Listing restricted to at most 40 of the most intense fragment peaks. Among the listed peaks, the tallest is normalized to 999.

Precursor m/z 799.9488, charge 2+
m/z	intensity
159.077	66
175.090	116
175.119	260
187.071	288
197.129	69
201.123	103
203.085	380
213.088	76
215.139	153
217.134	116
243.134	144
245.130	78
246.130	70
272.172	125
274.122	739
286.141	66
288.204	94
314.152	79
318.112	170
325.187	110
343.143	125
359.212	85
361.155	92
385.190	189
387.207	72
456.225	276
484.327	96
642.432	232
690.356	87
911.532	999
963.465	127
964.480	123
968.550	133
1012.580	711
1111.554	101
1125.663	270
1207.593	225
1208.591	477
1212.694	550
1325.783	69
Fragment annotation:
175.119,y1
642.432,y6
911.532,y9
1012.580,y10
1125.663,y11
1212.694,y12
1325.783,y13
203.085,b2
274.122,b3
387.207,b4
456.225,b5-H2O
175.090,a2
246.130,a3
359.212,a4
197.129,int. IT-H2O
201.123,int. LS
215.139,int. IT
286.141,int. GDL
Peptide: MAALSITPGDLIAAVR (0.99)
Modified residues: none; Molecular formula: C70H123N19O21S; Mass error: -1.9 ppm; Matched intensity: 63%; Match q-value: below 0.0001; Organism: Ruegeria pomeroyi; Precursor neutral mass: 1597.883 Da; Residues whose order the peaks leave open: M1-A2, P8-D10, L11-V15
Probably co-isolated: GEMAPFSWSWELR, 2+, precursor 798.37. Ions: b2 187.071, y2 288.204, b3 318.112, y5 690.356, y7 963.465, y9 1207.593

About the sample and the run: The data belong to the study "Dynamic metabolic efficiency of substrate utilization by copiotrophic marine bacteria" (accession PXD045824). Species in the dataset: Alteromonas macleodii and Ruegeria pomeroyi DSS-3. Experimental condition: strain: DSS-3; material: cells; medium: acetate. Proteolysis: trypsin. Tandem mass spectra were obtained on Orbitrap Fusion.